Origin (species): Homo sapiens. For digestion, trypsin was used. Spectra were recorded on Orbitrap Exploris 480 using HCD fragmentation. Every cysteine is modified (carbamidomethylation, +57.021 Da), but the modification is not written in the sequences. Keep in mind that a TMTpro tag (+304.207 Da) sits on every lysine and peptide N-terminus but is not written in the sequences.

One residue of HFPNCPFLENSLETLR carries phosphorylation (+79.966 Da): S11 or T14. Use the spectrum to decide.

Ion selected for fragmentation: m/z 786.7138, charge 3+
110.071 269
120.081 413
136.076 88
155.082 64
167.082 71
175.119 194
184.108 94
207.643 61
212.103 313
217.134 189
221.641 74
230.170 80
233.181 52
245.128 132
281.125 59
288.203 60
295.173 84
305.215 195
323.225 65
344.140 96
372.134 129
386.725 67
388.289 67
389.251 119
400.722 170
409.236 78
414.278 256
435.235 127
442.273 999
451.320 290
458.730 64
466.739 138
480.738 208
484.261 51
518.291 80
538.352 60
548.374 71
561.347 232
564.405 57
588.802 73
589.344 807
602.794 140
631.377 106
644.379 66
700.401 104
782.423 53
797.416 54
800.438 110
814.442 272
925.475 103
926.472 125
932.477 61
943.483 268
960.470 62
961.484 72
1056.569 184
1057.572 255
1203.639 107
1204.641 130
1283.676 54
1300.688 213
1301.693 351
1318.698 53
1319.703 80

Site assignment: S11 (HFPNCPFLENS(+79.97)LETLR). When tested against y3 at 389.251, y4 at 518.291 and y5 at 631.377, the placement at S11 holds and the placement at T14 does not.

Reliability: 99%
Peak annotations: 110.071 imm(H); 120.081 imm(F); 175.119 y1; 184.108 int(PN-CO); 212.103 int(PN); 217.134 int(FP-CO); 221.641 b1²⁺; 245.128 int(FP); 288.203 y2; 295.173 b2²⁺; 305.215 intact tag; 372.134 int(PNC); 389.251 y3; 400.722 b4²⁺; 414.278 a1; 442.273 b1; 480.738 b5²⁺; 518.291 y4; 561.347 a2; 589.344 b2; 602.794 b7²⁺; 631.377 y5; 700.401 y6-H3PO4; 782.423 b4-H2O; 800.438 b4; 814.442 y7-H3PO4; 932.477 a5; 943.483 y8-H3PO4; 960.470 b5; 1056.569 y9-H3PO4; 1203.639 y10-H3PO4; 1204.641 y10-H3PO4 iso1; 1300.688 y11-H3PO4